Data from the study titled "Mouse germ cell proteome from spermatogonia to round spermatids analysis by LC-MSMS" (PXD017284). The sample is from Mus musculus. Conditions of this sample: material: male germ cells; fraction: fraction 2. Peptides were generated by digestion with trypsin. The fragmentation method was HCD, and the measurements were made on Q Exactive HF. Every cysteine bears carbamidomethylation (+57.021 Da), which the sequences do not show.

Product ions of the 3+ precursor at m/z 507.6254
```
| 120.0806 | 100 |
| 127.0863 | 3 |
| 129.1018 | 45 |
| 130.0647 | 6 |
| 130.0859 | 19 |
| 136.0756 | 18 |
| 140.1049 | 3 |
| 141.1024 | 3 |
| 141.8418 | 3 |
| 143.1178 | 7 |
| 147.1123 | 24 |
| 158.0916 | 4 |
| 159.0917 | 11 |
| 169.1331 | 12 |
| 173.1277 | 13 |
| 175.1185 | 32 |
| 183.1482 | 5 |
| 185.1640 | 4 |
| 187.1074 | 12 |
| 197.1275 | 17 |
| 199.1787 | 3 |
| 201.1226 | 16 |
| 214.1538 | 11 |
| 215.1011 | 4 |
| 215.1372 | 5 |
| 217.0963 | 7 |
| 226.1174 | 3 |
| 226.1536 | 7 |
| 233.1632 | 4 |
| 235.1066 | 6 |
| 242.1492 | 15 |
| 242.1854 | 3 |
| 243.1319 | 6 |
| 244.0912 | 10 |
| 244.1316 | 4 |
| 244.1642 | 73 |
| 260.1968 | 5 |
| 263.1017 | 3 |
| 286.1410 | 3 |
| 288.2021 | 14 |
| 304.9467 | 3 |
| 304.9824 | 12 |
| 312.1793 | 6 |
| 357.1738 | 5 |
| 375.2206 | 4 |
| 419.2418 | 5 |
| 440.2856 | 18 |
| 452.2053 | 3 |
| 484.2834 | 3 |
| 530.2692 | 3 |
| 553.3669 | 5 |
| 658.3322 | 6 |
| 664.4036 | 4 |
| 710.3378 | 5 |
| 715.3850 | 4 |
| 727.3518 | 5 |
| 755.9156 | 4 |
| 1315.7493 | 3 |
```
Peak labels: 129.10 -> y1-H2O; 130.09 -> y1-NH3; 147.11 -> y1; 214.15 -> a2; 226.15 -> y2-H2O; 242.15 -> b2; 244.16 -> y2; 357.17 -> internal-LEN; 440.29 -> y4; 553.37 -> y5; 664.40 -> y6-NH3; 710.34 -> b6-NH3; 727.35 -> b6
Best hit: QILENELQIPVPK
Match probability: 99%
Molecular formula: C69H117N17O21; Calculated mass: 1519.8610 Da; Mass error: -4.3 ppm; Explained intensity: 37%; Bonds covered: 6 of 12; Protein match: FAS-associated factor 1 (Faf1, P54731); Location: 126-138; Organism: Mus musculus; Precursor neutral mass: 1519.854 Da